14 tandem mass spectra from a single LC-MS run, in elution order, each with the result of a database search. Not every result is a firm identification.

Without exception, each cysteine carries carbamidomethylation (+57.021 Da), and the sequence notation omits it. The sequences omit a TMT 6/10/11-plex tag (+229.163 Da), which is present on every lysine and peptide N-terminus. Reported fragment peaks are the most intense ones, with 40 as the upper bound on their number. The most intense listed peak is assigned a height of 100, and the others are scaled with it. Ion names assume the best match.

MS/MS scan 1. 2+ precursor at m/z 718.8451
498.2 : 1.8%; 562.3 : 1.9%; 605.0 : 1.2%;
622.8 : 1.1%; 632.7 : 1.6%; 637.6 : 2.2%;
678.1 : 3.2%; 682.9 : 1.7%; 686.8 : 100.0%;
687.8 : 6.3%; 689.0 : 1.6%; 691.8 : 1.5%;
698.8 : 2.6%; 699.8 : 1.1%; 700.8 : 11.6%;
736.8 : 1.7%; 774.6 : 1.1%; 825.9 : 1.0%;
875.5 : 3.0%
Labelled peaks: 875.5 [y9]
Assignment: M[Oxidation]GQPGSGSMPSR - 0.60

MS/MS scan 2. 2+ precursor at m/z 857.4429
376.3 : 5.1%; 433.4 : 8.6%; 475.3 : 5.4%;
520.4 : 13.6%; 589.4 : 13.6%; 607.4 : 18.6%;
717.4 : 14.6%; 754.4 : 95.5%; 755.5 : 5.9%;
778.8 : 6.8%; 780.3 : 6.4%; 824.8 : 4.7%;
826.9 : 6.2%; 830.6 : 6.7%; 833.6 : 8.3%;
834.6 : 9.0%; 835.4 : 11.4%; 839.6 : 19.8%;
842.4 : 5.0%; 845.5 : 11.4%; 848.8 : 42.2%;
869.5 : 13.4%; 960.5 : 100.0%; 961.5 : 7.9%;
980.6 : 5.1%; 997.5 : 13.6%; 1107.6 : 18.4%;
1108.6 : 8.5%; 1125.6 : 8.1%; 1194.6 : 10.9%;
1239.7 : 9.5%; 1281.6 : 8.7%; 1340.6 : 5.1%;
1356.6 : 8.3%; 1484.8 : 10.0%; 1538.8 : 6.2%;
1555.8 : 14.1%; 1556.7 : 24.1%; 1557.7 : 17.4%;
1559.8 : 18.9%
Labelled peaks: 960.5 [b7] | 754.4 [y5] | 848.8 [precursor-H2O++] | 607.4 [y4] | 1107.6 [b8] | 717.4 [b5] | 589.4 [b4] | 997.5 [y7] | 520.4 [y3] | 869.5 [y6] | 845.5 [b6] | 1194.6 [b9] | 1239.7 [y9] | 1281.6 [b10] | 433.4 [y2] | 1125.6 [y8] | 961.5 [b7 isotope] | 755.5 [y5 isotope] | 475.3 [b3] | 1340.6 [y10] | 376.3 [y1] | 980.6 [y7-NH3]
Assignment: GSTNQQDFSSGK - 0.99
Monoisotopic mass: 1712.8735 Da; Intensity explained: 69%; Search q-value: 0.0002; Protein match: Intermembrane lipid transfer protein VPS13B (VPS13B, Q7Z7G8); Stretches of unproven order: G1-S2

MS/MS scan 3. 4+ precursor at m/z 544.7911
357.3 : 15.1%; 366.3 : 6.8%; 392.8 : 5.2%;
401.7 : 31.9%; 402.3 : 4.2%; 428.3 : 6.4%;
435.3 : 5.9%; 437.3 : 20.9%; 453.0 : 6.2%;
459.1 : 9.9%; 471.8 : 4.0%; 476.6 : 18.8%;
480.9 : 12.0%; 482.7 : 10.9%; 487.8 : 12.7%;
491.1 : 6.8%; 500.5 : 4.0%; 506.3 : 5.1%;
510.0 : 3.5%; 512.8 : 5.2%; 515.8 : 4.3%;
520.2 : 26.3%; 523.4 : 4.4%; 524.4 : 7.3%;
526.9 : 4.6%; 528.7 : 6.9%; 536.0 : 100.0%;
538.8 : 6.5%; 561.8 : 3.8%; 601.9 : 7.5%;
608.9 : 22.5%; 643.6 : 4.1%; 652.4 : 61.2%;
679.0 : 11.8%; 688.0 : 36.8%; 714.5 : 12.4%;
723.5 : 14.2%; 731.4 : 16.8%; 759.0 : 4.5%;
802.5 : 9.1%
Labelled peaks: 536.0 [b9-H2O++] | 652.4 [y9++] | 688.0 [y10++] | 608.9 [y8++] | 437.3 [b7++] | 731.4 [b5] | 723.5 [y11++] | 487.8 [y6++] | 480.9 [b8++] | 679.0 [y10-H2O++] | 482.7 [y11+++] | 459.1 [y10+++] | 802.5 [b6 or y13++] | 601.9 [b10++]
Assignment: M[Oxidation]VPSAAASQNPESEKR - 0.90
Monoisotopic mass: 2175.1360 Da; Intensity explained: 62%; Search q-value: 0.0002; Protein match: Serine protease FAM111A (FAM111A, Q96PZ2); Stretches of unproven order: M1-A5, Q9-N10, P11-R16

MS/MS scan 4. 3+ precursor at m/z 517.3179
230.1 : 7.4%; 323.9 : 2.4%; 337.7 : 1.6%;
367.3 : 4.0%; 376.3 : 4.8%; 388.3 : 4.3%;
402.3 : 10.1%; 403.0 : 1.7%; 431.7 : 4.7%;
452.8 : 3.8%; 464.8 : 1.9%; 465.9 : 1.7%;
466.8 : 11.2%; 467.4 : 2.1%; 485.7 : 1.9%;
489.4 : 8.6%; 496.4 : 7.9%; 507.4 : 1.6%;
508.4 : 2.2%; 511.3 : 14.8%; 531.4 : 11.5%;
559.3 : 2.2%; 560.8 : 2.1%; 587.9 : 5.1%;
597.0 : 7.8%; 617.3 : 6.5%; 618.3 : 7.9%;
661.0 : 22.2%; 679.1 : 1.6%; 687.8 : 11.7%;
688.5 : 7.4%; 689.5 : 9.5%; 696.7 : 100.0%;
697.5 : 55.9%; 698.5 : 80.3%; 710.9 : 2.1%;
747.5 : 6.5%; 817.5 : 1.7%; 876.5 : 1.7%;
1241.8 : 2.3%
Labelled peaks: 511.3 [precursor-H2O+++] | 531.4 [b5++] | 466.8 [b4++] | 402.3 [b3++] | 489.4 [y2] | 618.3 [y3] | 747.5 [y4] | 617.3 [y6++] | 587.9 [b6++] | 376.3 [y1] | 876.5 [y5]
Assignment: SKEEELK - 0.99
Monoisotopic mass: 1548.9332 Da; Intensity explained: 20%; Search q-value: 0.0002; Stretches of unproven order: none

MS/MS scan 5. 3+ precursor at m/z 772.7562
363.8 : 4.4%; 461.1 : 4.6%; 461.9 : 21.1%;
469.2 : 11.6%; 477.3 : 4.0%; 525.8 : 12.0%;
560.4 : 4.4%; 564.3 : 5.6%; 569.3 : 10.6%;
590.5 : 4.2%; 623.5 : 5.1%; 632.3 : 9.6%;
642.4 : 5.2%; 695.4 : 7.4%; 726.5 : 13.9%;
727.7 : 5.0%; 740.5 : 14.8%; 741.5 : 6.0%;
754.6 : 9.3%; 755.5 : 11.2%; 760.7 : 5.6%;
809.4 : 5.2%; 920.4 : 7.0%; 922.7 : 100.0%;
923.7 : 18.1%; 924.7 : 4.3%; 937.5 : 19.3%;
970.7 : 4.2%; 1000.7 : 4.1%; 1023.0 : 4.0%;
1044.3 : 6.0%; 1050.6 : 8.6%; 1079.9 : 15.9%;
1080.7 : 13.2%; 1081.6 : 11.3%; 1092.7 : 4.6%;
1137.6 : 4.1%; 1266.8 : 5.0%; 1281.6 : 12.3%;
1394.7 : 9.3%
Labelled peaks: 922.7 [y6] | 461.9 [y6++] | 937.5 [b6] | 923.7 [y6 isotope] | 726.5 [y4] | 1281.6 [b10] | 525.8 [b7++] | 469.2 [b6++] | 569.3 [b8++] | 632.3 [b10-H2O++] | 754.6 [y12++] | 1394.7 [b11] | 1050.6 [b7] | 695.4 [b4] | 920.4 [b6-NH3] | 564.3 [b3] | 809.4 [b5] | 727.7 [y4 isotope] | 1266.8 [y10] | 1092.7 [y8] | 560.4 [b8-H2O++] | 363.8 [y4++] | 590.5 [y9++] | 1137.6 [b8] | 1000.7 [y16++] | 477.3 [b2] | 1023.0 [b15++]
Assignment: SCSMNQLSSGIPVPKPR - 0.99
Monoisotopic mass: 2315.2496 Da; Intensity explained: 75%; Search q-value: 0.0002; Protein match: Stromal interaction molecule 2 (STIM2, Q9P246); Stretches of unproven order: P12-V13, P14-K15, P16-R17

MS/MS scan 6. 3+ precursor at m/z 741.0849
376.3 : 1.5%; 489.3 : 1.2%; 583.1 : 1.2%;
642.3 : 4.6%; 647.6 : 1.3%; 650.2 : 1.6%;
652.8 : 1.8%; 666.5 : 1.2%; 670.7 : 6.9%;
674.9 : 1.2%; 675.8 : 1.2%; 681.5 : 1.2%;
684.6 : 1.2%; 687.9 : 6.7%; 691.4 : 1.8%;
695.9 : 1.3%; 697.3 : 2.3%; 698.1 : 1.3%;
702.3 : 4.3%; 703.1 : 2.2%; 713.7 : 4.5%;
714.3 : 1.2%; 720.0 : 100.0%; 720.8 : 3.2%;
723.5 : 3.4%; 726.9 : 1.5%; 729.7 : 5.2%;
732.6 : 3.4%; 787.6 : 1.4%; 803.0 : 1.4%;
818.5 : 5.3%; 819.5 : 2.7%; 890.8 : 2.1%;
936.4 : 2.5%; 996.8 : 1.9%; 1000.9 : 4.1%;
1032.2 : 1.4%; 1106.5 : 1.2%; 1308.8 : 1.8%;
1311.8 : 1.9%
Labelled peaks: 818.5 [b6] | 702.3 [y10++] | 819.5 [b6 isotope] | 890.8 [b12++]
Assignment: GAVFVDKENLTM[Oxidation]PGLR - 0.90
Monoisotopic mass: 2220.2342 Da; Intensity explained: 7%; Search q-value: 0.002; Protein match: Trafficking protein particle complex subunit 12 (TRAPPC12, Q8WVT3); Stretches of unproven order: G1-D6, K7-M12, P13-R16

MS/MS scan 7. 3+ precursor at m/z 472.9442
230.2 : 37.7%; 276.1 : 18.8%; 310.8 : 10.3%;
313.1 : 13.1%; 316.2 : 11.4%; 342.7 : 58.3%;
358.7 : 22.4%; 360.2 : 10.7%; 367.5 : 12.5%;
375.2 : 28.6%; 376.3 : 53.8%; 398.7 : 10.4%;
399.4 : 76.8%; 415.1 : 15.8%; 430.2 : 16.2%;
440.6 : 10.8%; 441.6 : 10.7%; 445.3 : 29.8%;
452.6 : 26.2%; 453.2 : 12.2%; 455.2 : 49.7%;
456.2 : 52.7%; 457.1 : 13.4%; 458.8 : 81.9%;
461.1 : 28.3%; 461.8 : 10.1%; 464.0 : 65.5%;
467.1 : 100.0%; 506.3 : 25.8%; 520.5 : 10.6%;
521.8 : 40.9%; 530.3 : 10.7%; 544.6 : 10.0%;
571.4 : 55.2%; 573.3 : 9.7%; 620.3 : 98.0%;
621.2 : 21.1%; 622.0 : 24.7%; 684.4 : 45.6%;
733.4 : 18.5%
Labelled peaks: 467.1 [precursor-H2O+++] | 620.3 [y5] | 399.4 [b5++] | 571.4 [b8++ or b3] | 456.2 [b6++] | 684.4 [b4] | 521.8 [b7++] | 375.2 [y3] | 506.3 [y4] | 622.0 [b9++] | 621.2 [y5 isotope] | 276.1 [y2] | 733.4 [y6] | 367.5 [y6++] | 316.2 [a1] | 310.8 [y5++]
Assignment: NVQILNMVTR - 0.99
Monoisotopic mass: 1415.8122 Da; Intensity explained: 51%; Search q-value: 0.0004; Stretches of unproven order: N1-I4

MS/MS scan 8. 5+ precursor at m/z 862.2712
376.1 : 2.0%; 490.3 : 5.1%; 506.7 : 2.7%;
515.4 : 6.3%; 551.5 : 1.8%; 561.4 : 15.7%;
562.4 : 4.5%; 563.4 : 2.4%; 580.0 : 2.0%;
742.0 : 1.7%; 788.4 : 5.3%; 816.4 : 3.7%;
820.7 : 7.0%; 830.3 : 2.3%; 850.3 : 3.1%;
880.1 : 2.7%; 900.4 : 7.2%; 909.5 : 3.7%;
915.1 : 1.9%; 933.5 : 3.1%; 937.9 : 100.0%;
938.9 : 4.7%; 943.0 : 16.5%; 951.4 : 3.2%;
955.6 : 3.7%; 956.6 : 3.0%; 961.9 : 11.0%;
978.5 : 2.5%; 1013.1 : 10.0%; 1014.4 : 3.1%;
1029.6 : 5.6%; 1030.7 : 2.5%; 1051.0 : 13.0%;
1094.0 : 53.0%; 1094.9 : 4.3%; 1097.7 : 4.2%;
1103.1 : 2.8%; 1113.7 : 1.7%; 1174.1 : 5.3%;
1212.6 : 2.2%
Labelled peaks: 1094.0 [b25+++] | 943.0 [b20+++] | 561.4 [y3 or b3] | 1051.0 [b24+++] | 961.9 [b21+++] | 1013.1 [b23+++] | 515.4 [y8++] | 1029.6 [y8] | 788.4 [y5] | 490.3 [y2] | 1030.7 [y8 isotope] | 580.0 [y9++]
Assignment: SPFEVYVDKSQGDASKVTAQGPGLEPSGNIANK - 0.90
Monoisotopic mass: 4306.3257 Da; Intensity explained: 43%; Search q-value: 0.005; Protein match: Filamin-A (FLNA, P21333); Stretches of unproven order: S1-Q20, P22-G23, P26-G28, N29-A31, N32-K33

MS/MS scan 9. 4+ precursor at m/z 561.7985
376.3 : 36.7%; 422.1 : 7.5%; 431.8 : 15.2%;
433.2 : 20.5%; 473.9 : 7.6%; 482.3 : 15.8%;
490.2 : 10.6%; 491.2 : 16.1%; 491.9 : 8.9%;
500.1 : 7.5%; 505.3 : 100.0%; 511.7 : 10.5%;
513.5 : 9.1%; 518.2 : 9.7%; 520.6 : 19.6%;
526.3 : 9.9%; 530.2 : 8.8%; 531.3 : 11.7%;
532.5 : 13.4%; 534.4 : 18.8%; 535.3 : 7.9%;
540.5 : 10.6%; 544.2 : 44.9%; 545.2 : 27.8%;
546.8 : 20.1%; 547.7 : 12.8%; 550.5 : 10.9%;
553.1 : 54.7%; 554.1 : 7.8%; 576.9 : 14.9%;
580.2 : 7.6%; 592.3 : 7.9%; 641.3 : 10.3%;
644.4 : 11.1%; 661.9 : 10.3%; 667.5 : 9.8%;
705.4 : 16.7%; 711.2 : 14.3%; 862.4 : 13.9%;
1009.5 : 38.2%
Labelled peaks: 376.3 [y1] | 433.2 [y2] | 546.8 [y9++] | 705.4 [b5 or b12++] | 482.3 [y8++] | 576.9 [b9++] | 862.4 [y15++] | 641.3 [b10++] | 667.5 [y4] | 592.3 [b4] | 580.2 [y3]
Assignment: GFSAISCTVEGAPASFGK - 0.99
Monoisotopic mass: 2243.1662 Da; Intensity explained: 25%; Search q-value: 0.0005; Protein match: Multivesicular body subunit 12A (MVB12A, Q96EY5); Stretches of unproven order: G1-S3, I5-V9, G11-A14

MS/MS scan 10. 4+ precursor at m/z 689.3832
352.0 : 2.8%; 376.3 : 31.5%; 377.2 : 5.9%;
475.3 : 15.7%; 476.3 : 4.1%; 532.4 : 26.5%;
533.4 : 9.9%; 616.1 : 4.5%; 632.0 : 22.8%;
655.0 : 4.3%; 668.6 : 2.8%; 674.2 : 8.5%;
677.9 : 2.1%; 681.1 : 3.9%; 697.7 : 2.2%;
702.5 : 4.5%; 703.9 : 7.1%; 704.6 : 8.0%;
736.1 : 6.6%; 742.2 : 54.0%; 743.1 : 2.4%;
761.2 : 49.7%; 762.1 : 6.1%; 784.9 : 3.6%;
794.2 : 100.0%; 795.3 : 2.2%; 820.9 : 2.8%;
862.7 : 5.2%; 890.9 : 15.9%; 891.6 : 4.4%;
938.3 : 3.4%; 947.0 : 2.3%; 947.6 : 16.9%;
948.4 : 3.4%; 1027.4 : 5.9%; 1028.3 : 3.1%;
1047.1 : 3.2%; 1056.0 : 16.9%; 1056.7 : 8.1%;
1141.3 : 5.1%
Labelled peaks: 376.3 [y1] | 532.4 [y3] | 632.0 [b7++] | 1056.0 [b15++] | 890.9 [b12++] | 475.3 [y2] | 533.4 [y3 isotope] | 377.2 [y1 isotope] | 702.5 [y5] | 476.3 [y2 isotope]
Assignment: QKFEIGTMEEAGICGLGVK - 0.99
Monoisotopic mass: 2753.5064 Da; Intensity explained: 31%; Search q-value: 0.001; Protein match: Gamma-taxilin (TXLNG, Q9NUQ3); Stretches of unproven order: Q1-T7, M8-G12, I13-C14

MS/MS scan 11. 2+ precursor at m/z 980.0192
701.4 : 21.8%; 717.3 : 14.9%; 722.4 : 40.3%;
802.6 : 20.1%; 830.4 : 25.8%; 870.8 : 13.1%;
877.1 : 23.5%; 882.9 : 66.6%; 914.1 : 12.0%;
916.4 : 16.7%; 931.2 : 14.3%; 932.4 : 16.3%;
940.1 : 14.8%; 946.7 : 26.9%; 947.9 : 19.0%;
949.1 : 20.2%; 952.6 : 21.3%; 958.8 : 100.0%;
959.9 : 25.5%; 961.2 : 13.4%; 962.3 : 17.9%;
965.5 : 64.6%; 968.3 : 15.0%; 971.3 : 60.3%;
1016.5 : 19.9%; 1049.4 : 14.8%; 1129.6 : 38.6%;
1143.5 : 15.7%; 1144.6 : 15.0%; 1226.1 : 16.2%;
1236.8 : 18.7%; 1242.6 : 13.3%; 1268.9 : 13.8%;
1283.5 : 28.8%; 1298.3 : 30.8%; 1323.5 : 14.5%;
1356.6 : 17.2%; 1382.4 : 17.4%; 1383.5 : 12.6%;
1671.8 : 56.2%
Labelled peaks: 971.3 [precursor-H2O++] | 1671.8 [b12] | 1129.6 [y9] | 830.4 [b5] | 701.4 [y6] | 1016.5 [b6] | 1356.6 [y11] | 717.3 [b4] | 1242.6 [y10]
Assignment: IMENIWQNQGLDLR - 0.99
Monoisotopic mass: 1958.0247 Da; Intensity explained: 26%; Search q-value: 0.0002; Protein match: Phosphatidylinositol 4,5-bisphosphate 3-kinase catalytic subunit alpha isoform (PIK3CA, P42336); Stretches of unproven order: I1-E3, Q7-N8, Q9-D12, L13-R14

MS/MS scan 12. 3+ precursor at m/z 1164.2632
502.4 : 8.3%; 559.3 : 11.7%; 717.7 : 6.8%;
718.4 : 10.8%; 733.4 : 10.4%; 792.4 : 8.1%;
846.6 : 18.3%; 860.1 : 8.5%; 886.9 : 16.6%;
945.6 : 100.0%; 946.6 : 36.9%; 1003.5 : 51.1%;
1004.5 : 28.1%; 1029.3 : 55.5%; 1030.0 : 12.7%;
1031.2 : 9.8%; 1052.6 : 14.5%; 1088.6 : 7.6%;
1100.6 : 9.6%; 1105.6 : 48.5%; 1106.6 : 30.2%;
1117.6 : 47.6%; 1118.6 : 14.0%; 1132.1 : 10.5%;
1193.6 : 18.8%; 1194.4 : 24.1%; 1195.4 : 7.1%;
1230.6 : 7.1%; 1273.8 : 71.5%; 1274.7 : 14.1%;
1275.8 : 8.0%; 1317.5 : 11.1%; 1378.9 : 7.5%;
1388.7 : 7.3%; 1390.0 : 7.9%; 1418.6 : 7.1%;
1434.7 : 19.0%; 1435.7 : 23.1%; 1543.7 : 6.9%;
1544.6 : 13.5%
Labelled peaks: 945.6 [b6] | 1273.8 [y23++] | 1029.3 [b17++] | 1003.5 [y8] | 1105.6 [b7] | 1117.6 [y9] | 946.6 [b6 isotope] | 1106.6 [b7 isotope] | 1004.5 [y8 isotope] | 1434.7 [y12] | 1193.6 [y22++] | 846.6 [b5] | 886.9 [b14++] | 1118.6 [y9 isotope] | 559.3 [y9++] | 1317.5 [b9] | 718.4 [y5-NH3 or y12++] | 733.4 [b4] | 1100.6 [y9-NH3] | 860.1 [y15++] | 502.4 [y8++] | 792.4 [y6] | 1088.6 [b7-NH3] | 1378.9 [b24++] | 1388.7 [b10] | 1230.6 [y10]
Assignment: EFVQLVCPDAGQQAGQVGFLNPNGSSQGK - 0.90
Monoisotopic mass: 3489.7716 Da; Intensity explained: 80%; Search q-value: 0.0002; Protein match: Nuclear factor 1 A-type (NFIA, Q12857); Stretches of unproven order: E1-Q4, P8-D9, G11-A14, G15-V17, G18-F19, P22-N23, S25-K29

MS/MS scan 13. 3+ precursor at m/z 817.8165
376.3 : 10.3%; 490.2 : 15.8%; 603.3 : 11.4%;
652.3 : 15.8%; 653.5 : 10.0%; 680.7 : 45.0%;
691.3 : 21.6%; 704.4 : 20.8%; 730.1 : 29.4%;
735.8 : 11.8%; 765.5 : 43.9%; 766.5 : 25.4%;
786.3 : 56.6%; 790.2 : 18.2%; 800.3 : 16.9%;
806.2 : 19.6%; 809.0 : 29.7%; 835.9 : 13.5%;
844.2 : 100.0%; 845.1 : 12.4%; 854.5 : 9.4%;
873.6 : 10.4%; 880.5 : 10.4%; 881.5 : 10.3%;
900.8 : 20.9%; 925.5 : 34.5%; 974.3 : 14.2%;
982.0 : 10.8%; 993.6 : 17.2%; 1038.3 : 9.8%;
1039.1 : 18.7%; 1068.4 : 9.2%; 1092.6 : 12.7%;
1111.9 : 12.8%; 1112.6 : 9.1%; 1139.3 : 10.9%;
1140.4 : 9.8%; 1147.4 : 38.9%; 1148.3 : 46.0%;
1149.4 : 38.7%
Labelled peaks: 844.2 [b11++] | 786.3 [b10++] | 680.7 [b8++] | 765.5 [y4] | 730.1 [b9++] | 766.5 [y4 isotope] | 900.8 [b12++] | 790.2 [y9++] | 993.6 [y6] | 652.3 [y3] | 974.3 [b13++] | 1092.6 [y7] | 880.5 [y5] | 873.6 [b6] | 376.3 [y1] | 854.5 [y10++] | 1068.4 [y14++]
Assignment: SLNLSEKEVLDLFEK - 0.99
Monoisotopic mass: 2450.4241 Da; Intensity explained: 51%; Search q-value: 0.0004; Protein match: Protein diaphanous homolog 2 (DIAPH2, O60879); Stretches of unproven order: L2-S5, K7-E8

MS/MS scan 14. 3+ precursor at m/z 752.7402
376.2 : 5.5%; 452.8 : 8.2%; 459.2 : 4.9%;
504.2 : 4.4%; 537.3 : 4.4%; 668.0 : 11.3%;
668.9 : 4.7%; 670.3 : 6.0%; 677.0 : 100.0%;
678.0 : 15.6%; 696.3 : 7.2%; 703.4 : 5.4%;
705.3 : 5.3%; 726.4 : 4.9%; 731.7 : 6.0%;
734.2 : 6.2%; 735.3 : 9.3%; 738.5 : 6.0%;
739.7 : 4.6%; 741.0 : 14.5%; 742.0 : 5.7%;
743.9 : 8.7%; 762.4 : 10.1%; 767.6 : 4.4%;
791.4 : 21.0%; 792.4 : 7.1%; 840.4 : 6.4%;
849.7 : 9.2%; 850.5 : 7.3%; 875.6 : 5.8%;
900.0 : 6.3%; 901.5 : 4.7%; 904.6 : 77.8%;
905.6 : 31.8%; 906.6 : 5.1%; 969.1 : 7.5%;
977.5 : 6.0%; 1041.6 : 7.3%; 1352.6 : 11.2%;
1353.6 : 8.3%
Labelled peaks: 677.0 [y12++] | 904.6 [b6] | 905.6 [b6 isotope] | 791.4 [b5] | 668.0 [y12-H2O++] | 1352.6 [y12] | 762.4 [y7] | 849.7 [b13++ or y8] | 1353.6 [y12 isotope] | 452.8 [b6++] | 1041.6 [b17++] | 792.4 [b5 isotope] | 977.5 [y9] | 705.3 [y6] | 459.2 [y4] | 767.6 [b12-H2O++]
Assignment: IFMGLIPYDQSGFVNGIR - 0.90
Monoisotopic mass: 2255.1976 Da; Intensity explained: 67%; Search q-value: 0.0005; Protein match: Mediator of RNA polymerase II transcription subunit 25 (MED25, Q71SY5); Stretches of unproven order: I1-L5, P7-D9, Q10-S11, F13-V14, N15-I17

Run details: The specimen is from Homo sapiens. The sample: fraction: 17. The protease here was trypsin. The fragmentation method was CID, and the measurements were made on Orbitrap Fusion Lumos. Low-resolution MS/MS; allow 0.5 m/z on fragment masses.